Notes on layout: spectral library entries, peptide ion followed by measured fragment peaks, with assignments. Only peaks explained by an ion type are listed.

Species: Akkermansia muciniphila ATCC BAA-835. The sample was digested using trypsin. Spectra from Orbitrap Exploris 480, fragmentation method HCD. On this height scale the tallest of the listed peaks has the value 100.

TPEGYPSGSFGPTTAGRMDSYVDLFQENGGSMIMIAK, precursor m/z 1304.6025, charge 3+
<peaks>
(129.102;12.5) y1-H2O
(136.075;9.4) immonium Y
(147.113;10.7) y1
(171.113;17.5) a2
(199.108;28.9) b2
(218.150;24.6) y2
(227.103;14.7) internal-PE
(284.124;15.4) internal-PEG
(310.139;9.0) b3-H2O
(328.151;16.4) b3
(331.234;16.2) y3
(350.134;11.7) internal-EGY
(367.162;7.9) b4-H2O
(385.172;43.2) b4
(447.186;20.0) internal-PEGY
(462.275;29.0) y4
(476.214;13.3) internal-PSGSF
(520.241;100.0) a5
(530.224;47.6) b5-H2O
(548.235;85.5) b5
(575.365;8.4) y5
(907.480;16.6) y9
(955.426;8.5) b19 2+
(1021.526;21.3) y10
(1023.455;9.2) b10
(1080.469;11.0) b11
(1130.023;8.9) b22 2+
(1150.562;18.0) y11
(1187.528;16.8) b23 2+
(1244.053;8.1) b24 2+
(1278.617;24.0) y12
(1298.945;15.0) precursor-NH3 3+
(1425.697;14.7) y13
(1445.198;9.1) y27 2+
(1445.688;24.9) y27 2+ isotope
(1538.774;10.8) y14
(1674.285;9.4) y32-NH3 2+
(1682.795;18.6) y32 2+
</peaks>
Conf.: near certain, 99%